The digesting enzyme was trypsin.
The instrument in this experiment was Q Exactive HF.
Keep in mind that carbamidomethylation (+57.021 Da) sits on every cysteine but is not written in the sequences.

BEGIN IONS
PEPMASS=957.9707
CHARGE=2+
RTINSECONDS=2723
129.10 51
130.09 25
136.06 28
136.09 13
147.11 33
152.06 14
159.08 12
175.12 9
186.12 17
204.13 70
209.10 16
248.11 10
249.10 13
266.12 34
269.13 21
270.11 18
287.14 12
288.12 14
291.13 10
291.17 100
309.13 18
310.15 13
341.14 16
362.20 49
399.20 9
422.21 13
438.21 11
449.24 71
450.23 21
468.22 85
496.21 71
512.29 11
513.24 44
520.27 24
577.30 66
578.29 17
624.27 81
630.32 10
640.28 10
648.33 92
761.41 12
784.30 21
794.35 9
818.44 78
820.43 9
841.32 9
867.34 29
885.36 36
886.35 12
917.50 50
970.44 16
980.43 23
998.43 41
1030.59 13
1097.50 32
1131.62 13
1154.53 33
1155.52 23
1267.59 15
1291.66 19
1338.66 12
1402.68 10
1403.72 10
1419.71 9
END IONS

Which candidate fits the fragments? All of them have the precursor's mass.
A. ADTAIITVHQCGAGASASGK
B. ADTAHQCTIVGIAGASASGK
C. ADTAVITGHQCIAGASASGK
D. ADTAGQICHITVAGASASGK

Option B, ADTAHQCTIVGIAGASASGK. Matching the b and y ions to the spectrum gives 11 for A, 25 for B, 13 for C and 11 for D.

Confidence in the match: 0.99
Interpreted peaks:
y1: 147.11
y2: 204.13
y3: 291.17
y4: 362.20
y5: 449.24
y6: 520.27
y7: 577.30
y8: 648.33
y9: 761.41
y10: 818.44
y11: 917.50
y12: 1030.59
y13: 1131.62
y14: 1291.66
y15: 1419.71
b3: 288.12
b5: 496.21
b6: 624.27
b7: 784.30
b8: 885.36
b9: 998.43
b10: 1097.50
b11: 1154.53
b12: 1267.59
b13: 1338.66
y1-H2O: 129.10
y1-NH3: 130.09
y2-H2O: 186.12
y8-H2O: 630.32
y15-NH3: 1402.68
b3-H2O: 270.11
b4-H2O: 341.14
b8-H2O: 867.34
b9-H2O: 980.43
a2: 159.08
a5: 468.22
a9: 970.44
int AH: 209.10
int HQ: 266.12
int AGAS: 287.14
int TAH: 310.15
int TAHQ: 438.21